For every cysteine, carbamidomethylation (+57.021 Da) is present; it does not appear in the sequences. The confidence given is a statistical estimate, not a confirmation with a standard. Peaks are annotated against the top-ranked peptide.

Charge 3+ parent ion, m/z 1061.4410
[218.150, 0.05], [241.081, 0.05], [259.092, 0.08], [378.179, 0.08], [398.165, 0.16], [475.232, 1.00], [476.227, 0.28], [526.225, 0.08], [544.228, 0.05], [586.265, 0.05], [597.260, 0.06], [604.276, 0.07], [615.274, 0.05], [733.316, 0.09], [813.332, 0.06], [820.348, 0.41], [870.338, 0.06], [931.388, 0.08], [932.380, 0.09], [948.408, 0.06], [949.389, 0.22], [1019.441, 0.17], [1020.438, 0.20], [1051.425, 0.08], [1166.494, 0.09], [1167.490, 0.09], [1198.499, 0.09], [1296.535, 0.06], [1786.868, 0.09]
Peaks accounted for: y2 = 218.150; int EE-H2O = 241.081; int EE = 259.092; y3 = 378.179; b4-H2O = 398.165; y4 = 475.232; b5-H2O = 526.225; b5 = 544.228; y5-H2O = 586.265; b6-H2O = 597.260; y5 = 604.276; b6 = 615.274; y6 = 733.316; b8-H2O = 813.332; y7 = 820.348; y8-H2O = 931.388; y8 = 949.389; y9 = 1020.438; b10 = 1051.425; y10 = 1167.490; b11 = 1198.499; y11 = 1296.535
Best hit: EGTQQASEGYFSQSQEEEFAQ(+0.98)SEEPCAK
Probability correct: 70%
Other candidates: EGTQQASEGYFSQSQEEEFAQSEEPCAK with an M+1 precursor 10%; EGTQQASEGYFSQSQ(+0.98)EEEFAQSEEPCAK 5%
Organism: Mus musculus
Observed mass: 3181.301 Da

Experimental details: The sample derives from Mus musculus. Recorded for this sample: material: whole brain lysate immunoprecipitate; treatment: control IgG IP; extract: gel plug in-gel tryptic digest. Cleavage enzyme: trypsin. The mass spectrometer was Q Exactive Plus.